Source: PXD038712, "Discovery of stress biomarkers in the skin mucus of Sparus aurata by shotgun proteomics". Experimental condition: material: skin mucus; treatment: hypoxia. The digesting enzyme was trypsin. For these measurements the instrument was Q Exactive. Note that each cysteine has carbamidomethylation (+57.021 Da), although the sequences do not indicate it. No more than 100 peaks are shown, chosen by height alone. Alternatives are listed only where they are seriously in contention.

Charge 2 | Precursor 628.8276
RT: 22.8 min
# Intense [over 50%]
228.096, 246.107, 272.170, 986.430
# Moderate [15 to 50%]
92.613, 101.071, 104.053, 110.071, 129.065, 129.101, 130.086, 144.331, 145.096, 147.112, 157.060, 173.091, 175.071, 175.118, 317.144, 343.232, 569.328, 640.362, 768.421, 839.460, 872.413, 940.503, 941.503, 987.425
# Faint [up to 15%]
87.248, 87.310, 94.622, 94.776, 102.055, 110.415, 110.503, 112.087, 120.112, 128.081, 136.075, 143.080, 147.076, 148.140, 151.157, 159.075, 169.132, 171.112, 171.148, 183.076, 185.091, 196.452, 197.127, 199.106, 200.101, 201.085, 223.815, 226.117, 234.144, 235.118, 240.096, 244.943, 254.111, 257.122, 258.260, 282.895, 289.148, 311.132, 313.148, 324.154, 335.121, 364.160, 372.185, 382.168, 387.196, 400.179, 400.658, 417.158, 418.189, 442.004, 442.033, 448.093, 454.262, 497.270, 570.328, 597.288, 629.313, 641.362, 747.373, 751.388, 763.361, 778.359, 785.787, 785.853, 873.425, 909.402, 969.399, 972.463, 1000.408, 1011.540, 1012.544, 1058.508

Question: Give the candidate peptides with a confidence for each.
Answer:
1. SSAATAQAPEPVK [firm]

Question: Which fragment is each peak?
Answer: 147.112 = y1, 343.232 = y3, 569.328 = y5, 640.362 = y6, 768.421 = y7, 839.460 = y8, 940.503 = y9, 1011.540 = y10, 175.071 = b2, 246.107 = b3, 317.144 = b4, 418.189 = b5, 129.101 = y1-H2O, 130.086 = y1-NH3, 454.262 = y4-H2O, 751.388 = y7-NH3, 497.270 = y10-H2O++, 157.060 = b2-H2O, 228.096 = b3-H2O, 400.179 = b5-H2O, 147.076 = a2, 289.148 = a4, 324.154 = internal PEP, 372.185 = internal ATAQ, 101.071 = immonium Q, 102.055 = immonium E, 570.328 = y5 M+1, 641.362 = y6 M+1, 941.503 = y9 M+1, 1012.544 = y10 M+1